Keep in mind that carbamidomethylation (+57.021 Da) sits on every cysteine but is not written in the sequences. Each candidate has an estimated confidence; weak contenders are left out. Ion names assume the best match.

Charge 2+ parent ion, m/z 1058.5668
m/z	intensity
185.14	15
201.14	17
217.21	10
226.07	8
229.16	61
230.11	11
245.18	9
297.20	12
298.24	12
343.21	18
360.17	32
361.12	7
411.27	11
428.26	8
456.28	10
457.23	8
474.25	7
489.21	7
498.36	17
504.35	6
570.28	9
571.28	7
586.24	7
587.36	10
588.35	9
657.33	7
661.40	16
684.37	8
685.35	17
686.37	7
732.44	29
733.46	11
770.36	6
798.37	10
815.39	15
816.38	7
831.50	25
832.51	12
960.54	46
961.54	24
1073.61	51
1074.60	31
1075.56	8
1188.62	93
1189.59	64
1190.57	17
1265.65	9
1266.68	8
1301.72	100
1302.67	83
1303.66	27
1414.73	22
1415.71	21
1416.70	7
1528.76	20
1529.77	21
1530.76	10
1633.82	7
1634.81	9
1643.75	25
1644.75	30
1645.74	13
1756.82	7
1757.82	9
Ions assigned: 1301.72 y11 | 1188.62 y10 | 1302.67 y11 isotope | 1189.59 y10 isotope | 229.16 b2 | 1073.61 y9 | 960.54 y8 | 360.17 b3 | 1074.60 y9 isotope | 1644.75 y14 isotope | 732.44 y6 | 1643.75 y14 | 831.50 y7 | 961.54 y8 isotope | 1414.73 y12 | 1529.77 y13 isotope | 1415.71 y12 isotope | 1528.76 y13 | 498.36 y4 | 685.35 b6-NH3 | 201.14 a2 | 661.40 y5 | 185.14 y1 | 815.39 b7 | 298.24 y2 | 832.51 y7 isotope | 733.46 y6 isotope | 411.27 y3 | 798.37 b7-NH3 | 570.28 b5-H2O | 684.37 b6-H2O | 361.12 b3 isotope | 816.38 b7 isotope | 686.37 b6-NH3 isotope
Call: VEMLDNLLDIEVAYSLLR[Label:13C(6)15N(4)] (prob. 99%)
Calculated mass: 2115.1161 Da | Matched intensity: 77% | From protein: Poly [ADP-ribose] polymerase 1 (PARP1, P09874) | Organism: Homo sapiens

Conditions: The sample was taken from Homo sapiens. Source instrument: Orbitrap Fusion. Low-resolution MS/MS; allow 0.5 m/z on fragment masses.